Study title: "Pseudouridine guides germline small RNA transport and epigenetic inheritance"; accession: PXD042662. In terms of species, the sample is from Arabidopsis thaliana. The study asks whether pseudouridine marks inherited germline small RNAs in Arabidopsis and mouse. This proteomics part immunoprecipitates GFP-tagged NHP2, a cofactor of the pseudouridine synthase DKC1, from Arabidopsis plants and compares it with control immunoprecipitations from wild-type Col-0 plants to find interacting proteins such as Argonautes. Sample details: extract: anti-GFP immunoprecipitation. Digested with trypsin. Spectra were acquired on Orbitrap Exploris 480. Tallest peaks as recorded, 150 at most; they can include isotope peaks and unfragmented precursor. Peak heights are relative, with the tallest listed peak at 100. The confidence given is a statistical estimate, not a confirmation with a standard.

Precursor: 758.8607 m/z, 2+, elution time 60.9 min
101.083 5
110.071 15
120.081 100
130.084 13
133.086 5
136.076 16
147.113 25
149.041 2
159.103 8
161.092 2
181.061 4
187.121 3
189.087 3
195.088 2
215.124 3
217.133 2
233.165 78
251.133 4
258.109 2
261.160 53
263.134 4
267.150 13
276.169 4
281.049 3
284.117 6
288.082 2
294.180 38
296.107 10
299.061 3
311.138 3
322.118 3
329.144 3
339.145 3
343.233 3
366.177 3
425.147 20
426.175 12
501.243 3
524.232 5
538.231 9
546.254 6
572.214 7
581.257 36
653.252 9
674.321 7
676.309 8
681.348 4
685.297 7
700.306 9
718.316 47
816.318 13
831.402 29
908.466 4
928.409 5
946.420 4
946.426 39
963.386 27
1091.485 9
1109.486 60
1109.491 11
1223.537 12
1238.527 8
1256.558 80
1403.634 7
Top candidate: LFFYDLHGDDFK
Reliability: high, 99%
Next best: none found
Modified residues: none | Chemical formula: C74H97N15O20 | Calculated monoisotopic mass: 1515.7034 Da | Precursor mass error: +2.3 ppm | Matched intensity: 67% | Backbone bonds with an ion: 10 of 11 | Observed mass: 1515.707 Da
Assigned peaks:
110.07 imm(H)
120.08 imm(F)
136.08 imm(Y)
147.11 y1
195.09 int(HG)
233.17 a2
261.16 b2
276.17 y2-18
288.08 int(GDD)
294.18 y2
311.14 int(FY)
366.18 int(DLH)
524.23 y4
581.26 y5
700.31 y6-18
718.32 y6
831.40 y7
928.41 y8-18
946.43 y8
1091.49 y9-18
1109.49 y9
1223.54 b10
1256.56 y10
1403.63 y11